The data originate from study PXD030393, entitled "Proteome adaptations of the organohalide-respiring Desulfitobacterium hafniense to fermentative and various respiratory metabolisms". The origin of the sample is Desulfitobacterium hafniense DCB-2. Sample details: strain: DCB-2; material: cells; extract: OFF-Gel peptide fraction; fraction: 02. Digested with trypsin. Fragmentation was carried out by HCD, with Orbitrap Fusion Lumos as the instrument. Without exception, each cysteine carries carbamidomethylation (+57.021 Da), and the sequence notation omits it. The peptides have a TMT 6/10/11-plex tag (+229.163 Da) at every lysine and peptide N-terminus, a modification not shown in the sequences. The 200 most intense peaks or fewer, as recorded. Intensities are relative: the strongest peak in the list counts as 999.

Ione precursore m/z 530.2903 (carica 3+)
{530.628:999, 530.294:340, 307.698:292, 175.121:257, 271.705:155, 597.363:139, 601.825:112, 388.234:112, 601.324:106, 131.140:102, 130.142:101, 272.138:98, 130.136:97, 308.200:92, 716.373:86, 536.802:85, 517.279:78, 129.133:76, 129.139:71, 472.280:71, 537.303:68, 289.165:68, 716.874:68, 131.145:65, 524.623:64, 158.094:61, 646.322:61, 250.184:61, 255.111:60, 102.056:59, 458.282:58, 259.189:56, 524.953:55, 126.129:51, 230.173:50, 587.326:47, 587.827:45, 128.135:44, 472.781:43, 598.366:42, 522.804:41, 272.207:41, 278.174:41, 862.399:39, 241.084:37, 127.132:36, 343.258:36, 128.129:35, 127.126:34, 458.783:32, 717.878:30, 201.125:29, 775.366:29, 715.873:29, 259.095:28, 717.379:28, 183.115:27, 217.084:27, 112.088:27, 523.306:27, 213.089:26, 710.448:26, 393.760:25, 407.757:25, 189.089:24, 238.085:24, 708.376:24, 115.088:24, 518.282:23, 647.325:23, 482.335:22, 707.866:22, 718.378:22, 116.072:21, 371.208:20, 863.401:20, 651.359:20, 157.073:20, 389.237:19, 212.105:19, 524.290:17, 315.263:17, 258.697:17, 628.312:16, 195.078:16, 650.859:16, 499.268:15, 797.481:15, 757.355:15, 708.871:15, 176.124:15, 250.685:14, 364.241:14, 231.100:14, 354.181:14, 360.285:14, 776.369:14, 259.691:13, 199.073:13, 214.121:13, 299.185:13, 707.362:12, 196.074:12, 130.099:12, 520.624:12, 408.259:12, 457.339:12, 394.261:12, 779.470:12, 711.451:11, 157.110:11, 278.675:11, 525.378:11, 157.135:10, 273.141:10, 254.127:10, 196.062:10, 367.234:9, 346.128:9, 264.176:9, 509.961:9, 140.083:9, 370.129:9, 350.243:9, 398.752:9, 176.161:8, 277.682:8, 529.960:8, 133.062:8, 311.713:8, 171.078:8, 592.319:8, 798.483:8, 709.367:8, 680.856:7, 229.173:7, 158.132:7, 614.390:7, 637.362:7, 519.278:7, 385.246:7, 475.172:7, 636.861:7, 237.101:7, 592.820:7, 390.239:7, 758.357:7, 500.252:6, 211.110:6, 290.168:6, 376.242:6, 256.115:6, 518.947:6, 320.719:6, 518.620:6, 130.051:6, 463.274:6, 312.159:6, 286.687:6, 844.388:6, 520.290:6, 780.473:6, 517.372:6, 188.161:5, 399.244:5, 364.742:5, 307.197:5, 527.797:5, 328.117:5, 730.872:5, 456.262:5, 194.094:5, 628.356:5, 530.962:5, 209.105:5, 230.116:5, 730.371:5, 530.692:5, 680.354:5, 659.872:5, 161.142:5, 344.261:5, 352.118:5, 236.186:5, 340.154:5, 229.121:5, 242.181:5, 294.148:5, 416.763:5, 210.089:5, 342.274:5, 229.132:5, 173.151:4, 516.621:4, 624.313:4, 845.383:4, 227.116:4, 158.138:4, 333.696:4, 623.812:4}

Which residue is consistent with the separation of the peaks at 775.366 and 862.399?
Peak-to-peak difference 87.033; matches serine (S), residue mass 87.032.

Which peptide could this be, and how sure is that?
IRDLSEEEVNR [99%]

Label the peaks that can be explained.
y1 = 175.121; y2 = 289.165; y3 = 388.234; y4 = 517.279; y5 = 646.322; y6 = 775.366; y7 = 862.399; y10²⁺ = 623.812; b1 = 343.258; b2²⁺ = 250.184; b3 = 614.390; b3²⁺ = 307.698; b4²⁺ = 364.241; b5²⁺ = 407.757; b6²⁺ = 472.280; b7²⁺ = 536.802; b8²⁺ = 601.324; b9²⁺ = 650.859; y1-H2O = 157.110; y1-NH3 = 158.094; y2-NH3 = 272.138; y3-NH3 = 371.208; y4-H2O = 499.268; y4-NH3 = 500.252; y5-H2O = 628.312; y6-H2O = 757.355; y7-H2O = 844.388; b2-NH3 = 482.335; b3-NH3 = 597.363; b3-NH3²⁺ = 299.185; b4-NH3 = 710.448; b5-NH3 = 797.481; b5-H2O²⁺ = 398.752; b5-NH3²⁺ = 399.244; b6-H2O²⁺ = 463.274; b7-H2O²⁺ = 527.797; b8-H2O²⁺ = 592.319; a1 = 315.263; prec-H2O³⁺ = 524.290; prec-NH3³⁺ = 524.623; prec³⁺ = 530.294; int(LS-H2O) = 183.115; int(SE-CO) = 189.089; int(SE-H2O) = 199.073; int(LS) = 201.125; int(VN) = 214.121; int(SE) = 217.084; int(DL) = 229.121; int(EE-CO) = 231.100; int(EE-H2O) = 241.084; int(EE) = 259.095; int(SEE-H2O) = 328.117; int(SEE) = 346.128; int(SEEE) = 475.172; imm. E = 102.056; imm. R-NH3 = 112.088; intact tag = 230.173; reporter = 126.129; reporter = 127.126; reporter = 127.132; reporter = 128.129; reporter = 128.135; reporter = 129.133; reporter = 129.139; reporter = 130.136; reporter = 130.142; reporter = 131.140; reporter = 131.145; y1 isotope = 176.124; b2²⁺ isotope = 250.685; y2-NH3 isotope = 273.141; y2 isotope = 290.168; b3²⁺ isotope = 308.200; b1 isotope = 344.261; b4²⁺ isotope = 364.742; y3 isotope = 389.237; y3 2nd isotope = 390.239; b5²⁺ isotope = 408.259; b6²⁺ isotope = 472.781; y4 isotope = 518.282; prec-NH3³⁺ isotope = 524.953; b7²⁺ isotope = 537.303; b8-H2O²⁺ isotope = 592.820; b3-NH3 isotope = 598.366; b8²⁺ isotope = 601.825; y10²⁺ isotope = 624.313; y5 isotope = 647.325; b9²⁺ isotope = 651.359; b4-NH3 isotope = 711.451; y6-H2O isotope = 758.357; y6 isotope = 776.369; b5-NH3 isotope = 798.483; y7 isotope = 863.401

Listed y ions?
y1, y2, y3, y4, y5, y6, y7 and y10.

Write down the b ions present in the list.
b1, b2, b3, b4, b5, b6, b7, b8 and b9.